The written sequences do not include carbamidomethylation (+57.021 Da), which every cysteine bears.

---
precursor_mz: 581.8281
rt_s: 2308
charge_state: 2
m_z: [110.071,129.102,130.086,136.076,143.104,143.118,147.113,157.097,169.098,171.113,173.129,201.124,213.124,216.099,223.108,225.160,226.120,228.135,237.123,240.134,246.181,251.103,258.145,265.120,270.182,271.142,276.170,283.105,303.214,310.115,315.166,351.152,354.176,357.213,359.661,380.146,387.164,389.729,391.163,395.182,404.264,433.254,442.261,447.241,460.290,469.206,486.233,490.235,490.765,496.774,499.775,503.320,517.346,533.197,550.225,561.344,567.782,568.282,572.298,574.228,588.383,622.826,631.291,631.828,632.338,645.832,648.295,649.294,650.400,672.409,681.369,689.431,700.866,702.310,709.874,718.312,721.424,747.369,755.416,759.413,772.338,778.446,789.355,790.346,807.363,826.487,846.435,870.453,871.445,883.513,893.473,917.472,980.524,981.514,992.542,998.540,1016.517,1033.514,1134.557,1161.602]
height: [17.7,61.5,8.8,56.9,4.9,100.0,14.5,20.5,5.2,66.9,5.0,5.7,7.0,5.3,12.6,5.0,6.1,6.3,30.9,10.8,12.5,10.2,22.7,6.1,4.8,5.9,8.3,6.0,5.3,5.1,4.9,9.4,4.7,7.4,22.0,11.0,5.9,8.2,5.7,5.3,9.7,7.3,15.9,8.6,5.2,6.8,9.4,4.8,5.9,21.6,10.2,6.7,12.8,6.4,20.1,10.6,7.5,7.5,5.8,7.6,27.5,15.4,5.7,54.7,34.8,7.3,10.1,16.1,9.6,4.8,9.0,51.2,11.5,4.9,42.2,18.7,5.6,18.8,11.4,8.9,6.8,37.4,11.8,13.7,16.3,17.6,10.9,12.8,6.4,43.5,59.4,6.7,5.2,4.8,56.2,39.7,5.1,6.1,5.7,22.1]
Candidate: AVVDGAFKEVK (very high)
Modifications: none; Error: +2.0 ppm; Share of listed intensity explained: 34%; Cleavages seen: 7 of 10; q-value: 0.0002; Protein: Peroxiredoxin-2 (PRDX2, P32119); Observed mass: 1161.642 Da; Order not shown by the fragments: A1-V2, A6-F7, K8-E9
Identified fragments:
| m/z | ion |
|---|---|
| 143.118 | a2 |
| 171.113 | b2 |
| 129.102 | y1-H2O |
| 893.473 | y8 |
| 992.542 | y9 |
| 998.540 | b10-H2O |
| 778.446 | y7 |
| 496.774 | y9²⁺ |
| 147.113 | y1 |
| 246.181 | y2 |
| 130.086 | y1-NH3 |
| 447.241 | y8²⁺ |
| 389.729 | y7²⁺ |
| 357.213 | y3-H2O |
| 917.472 | b9 |
| 503.320 | y4 |
| 391.163 | internal DGAF |
| 721.424 | y6 |
| 270.182 | b3 |

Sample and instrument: This sample is of Homo sapiens origin. Experimental condition: material: hemodialysis membrane eluate; clinical group: end stage renal disease; treatment: hemodialysis; extract: chaotropic buffer elution; time: day 5; method: Orbitrap Exploris 480 with FAIMS. Peptides were produced with trypsin as the protease. The technique used to fragment the peptides was HCD.